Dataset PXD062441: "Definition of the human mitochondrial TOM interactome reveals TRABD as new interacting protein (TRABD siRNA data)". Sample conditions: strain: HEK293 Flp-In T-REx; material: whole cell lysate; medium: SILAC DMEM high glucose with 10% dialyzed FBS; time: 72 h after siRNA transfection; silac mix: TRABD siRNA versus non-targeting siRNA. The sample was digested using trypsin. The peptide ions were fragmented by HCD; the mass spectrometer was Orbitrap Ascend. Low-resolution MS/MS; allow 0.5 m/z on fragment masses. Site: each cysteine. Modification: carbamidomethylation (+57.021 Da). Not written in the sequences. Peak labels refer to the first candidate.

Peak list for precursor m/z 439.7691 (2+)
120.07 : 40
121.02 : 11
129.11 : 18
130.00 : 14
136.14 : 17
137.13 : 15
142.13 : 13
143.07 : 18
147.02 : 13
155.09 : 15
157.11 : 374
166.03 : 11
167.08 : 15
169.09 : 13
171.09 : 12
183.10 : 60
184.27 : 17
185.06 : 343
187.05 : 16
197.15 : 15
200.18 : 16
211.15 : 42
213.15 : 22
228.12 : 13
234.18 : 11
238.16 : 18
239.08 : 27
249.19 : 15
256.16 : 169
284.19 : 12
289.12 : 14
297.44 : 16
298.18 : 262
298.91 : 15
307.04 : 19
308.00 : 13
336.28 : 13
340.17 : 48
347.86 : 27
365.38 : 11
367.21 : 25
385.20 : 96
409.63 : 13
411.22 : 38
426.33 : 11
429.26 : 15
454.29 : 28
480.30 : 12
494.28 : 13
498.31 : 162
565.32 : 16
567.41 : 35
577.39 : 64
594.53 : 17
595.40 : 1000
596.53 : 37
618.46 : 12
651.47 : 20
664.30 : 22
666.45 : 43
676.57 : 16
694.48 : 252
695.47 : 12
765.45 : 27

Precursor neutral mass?
It is 877.524 Da, since (m/z − 1.00728) × 2 gives that value.

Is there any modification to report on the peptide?
Yes, list a heavy SILAC label on R8.

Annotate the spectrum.
y3	385.20
y4	498.31
y5	595.40
y5^2	298.18
y6^2	347.86
y2-17	239.08
y3-18	367.21
y5-18	577.39
a2	157.11
a7	666.45
y1 or b2	185.06
y2 or a3	256.16
y6 or b7	694.48
y5 isotope	596.53

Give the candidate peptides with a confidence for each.
AIVPLEAR(+10)
Match probability: 99%

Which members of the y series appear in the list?
y3, y4, y5 and y6.

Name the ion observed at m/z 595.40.
The peak at m/z 595.40 is the ion y5, which here means the last 5 residues (PLEAR), charge 1+.